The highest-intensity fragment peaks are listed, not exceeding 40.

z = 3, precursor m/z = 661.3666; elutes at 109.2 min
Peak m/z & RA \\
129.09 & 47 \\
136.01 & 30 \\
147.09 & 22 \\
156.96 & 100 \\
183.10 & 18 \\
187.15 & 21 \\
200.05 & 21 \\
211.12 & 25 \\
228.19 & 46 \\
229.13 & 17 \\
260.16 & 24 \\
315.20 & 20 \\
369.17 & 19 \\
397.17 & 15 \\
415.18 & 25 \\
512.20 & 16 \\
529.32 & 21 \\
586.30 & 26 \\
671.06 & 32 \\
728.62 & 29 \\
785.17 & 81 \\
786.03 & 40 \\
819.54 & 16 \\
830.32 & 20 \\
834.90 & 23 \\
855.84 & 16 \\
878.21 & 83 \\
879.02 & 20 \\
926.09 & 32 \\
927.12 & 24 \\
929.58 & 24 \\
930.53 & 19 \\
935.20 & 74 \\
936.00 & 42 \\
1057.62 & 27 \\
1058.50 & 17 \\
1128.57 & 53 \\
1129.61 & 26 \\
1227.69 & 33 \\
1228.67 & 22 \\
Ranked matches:
  INSVLDIVAKVEDYYLK	0.99
Mods: none | Chemical formula: C92H148N20O28 | Theoretical neutral mass: 1981.0772 Da | Matched intensity: 69% | Backbone bonds with an ion: 14 of 16 | Protein match: Raftlin-2 (Rftn2, Q8CHX7) | Location: 56-72 | Taxon: Mus musculus | Measured neutral mass: 1981.078 Da | Order taken from the database: E12-D13
Fragment assignments: 129.09 (y1-H2O+), 136.01 (imm Y), 147.09 (y1+), 200.05 (a2+), 211.12 (b2-NH3+), 228.19 (b2+), 260.16 (y2+), 315.20 (b3+), 397.17 (b4-NH3+), 529.32 (y8++), 586.30 (y4+), 671.06 (y11++), 728.62 (y12++), 785.17 (y13++), 830.32 (y6+), 834.90 (y14++), 878.21 (y15++), 926.09 (y16-H2O++), 929.58 (y7+), 935.20 (y16++), 1057.62 (y8+), 1058.50 (y8+ 13C), 1128.57 (y9+), 1129.61 (y9+ 13C), 1227.69 (y10+), 1228.67 (y10+ 13C)

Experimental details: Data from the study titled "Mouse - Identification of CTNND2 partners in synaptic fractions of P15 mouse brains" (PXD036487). Organism: Mus musculus. Conditions of this sample: strain: Swiss; material: brain synaptic membrane fraction; time: postnatal day 15. The enzyme used for digestion was trypsin. The instrument was Orbitrap Fusion, and the fragmentation method was HCD. Fragment m/z values are accurate only to about 0.5.